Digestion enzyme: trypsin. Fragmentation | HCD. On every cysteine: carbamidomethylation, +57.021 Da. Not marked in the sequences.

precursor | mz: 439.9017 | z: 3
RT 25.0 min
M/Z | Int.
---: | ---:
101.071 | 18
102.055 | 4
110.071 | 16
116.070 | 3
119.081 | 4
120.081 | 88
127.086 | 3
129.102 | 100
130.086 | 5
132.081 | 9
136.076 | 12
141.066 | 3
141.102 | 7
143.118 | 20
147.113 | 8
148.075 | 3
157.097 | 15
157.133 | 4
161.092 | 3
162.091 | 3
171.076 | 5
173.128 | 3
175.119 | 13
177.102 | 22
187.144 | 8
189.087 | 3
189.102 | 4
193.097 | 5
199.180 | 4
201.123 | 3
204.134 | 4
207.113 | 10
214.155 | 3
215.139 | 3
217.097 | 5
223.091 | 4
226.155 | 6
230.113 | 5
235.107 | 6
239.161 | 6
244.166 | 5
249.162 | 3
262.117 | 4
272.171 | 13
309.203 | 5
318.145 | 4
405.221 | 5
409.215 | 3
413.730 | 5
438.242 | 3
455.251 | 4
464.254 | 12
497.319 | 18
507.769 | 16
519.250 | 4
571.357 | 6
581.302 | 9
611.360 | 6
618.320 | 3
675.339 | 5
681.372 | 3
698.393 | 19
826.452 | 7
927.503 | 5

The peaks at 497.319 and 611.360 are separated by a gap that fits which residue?
The difference is 114.041, which corresponds to asparagine (N), residue mass 114.043.

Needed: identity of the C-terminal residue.
Residue: arginine (R).

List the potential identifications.
GVFSTQSNPKPR
Match confidence: firm

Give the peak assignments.
101.071,imm Q
120.081,imm F
129.102,a2
157.097,b2
161.092,internal-ST-CO
171.076,internal-ST-H2O
175.119,y1
189.087,internal-ST
207.113,internal-FS-CO
217.097,internal-FS-H2O
226.155,internal-PK
230.113,internal-TQ
235.107,internal-FS
249.162,y4 2+
272.171,y2
413.730,y7 2+
455.251,y8-H2O 2+
464.254,y8 2+
497.319,y4
507.769,y9 2+
581.302,y10 2+
611.360,y5
681.372,y6-NH3
698.393,y6
826.452,y7
927.503,y8

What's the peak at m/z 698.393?
The ion observed at m/z 698.393 is y6. It represents the last 6 residues (SNPKPR), charge 1+.

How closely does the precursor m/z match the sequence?
Error in ppm: -0.3 (calculated m/z 439.9018).

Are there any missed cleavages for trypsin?
None present.

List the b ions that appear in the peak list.
b2.